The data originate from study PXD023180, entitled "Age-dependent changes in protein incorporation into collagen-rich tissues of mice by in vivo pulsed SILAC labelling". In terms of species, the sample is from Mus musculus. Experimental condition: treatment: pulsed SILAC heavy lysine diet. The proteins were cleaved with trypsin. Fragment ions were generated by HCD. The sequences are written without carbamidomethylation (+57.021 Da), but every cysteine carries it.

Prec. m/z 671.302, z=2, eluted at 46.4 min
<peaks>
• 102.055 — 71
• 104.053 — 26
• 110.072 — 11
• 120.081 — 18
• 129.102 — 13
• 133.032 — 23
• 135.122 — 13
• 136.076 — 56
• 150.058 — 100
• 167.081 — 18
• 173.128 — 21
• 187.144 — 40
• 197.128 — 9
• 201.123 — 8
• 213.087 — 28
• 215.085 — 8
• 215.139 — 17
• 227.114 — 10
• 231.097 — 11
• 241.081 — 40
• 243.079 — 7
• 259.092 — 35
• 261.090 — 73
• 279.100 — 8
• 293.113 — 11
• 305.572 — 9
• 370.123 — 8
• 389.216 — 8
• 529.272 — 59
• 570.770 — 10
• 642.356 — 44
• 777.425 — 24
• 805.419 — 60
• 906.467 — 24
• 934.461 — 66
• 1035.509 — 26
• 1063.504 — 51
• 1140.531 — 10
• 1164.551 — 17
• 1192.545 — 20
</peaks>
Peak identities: 150.058 -> y1, 279.100 -> y2, 529.272 -> b5, 642.356 -> b6, 805.419 -> b7, 934.461 -> b8, 1063.504 -> b9, 1192.545 -> b10, 261.090 -> y2-H2O, 227.114 -> b2-NH3, 777.425 -> a7, 906.467 -> a8, 1035.509 -> a9, 1164.551 -> a10, 231.097 -> int. EE-CO, 241.081 -> int. EE-H2O, 259.092 -> int. EE, 293.113 -> int. YE, 102.055 -> imm E, 104.053 -> imm M, 136.076 -> imm Y
Shortlist: {"SRLGDLYEEEM": "high"}
Mods: none
Molecular formula: C56H88N14O22S
Theoretical neutral mass: 1340.5918 Da
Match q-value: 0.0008
From protein: Vimentin (Vim, P20152)
Organism: Mus musculus
Observed mass: 1340.589 Da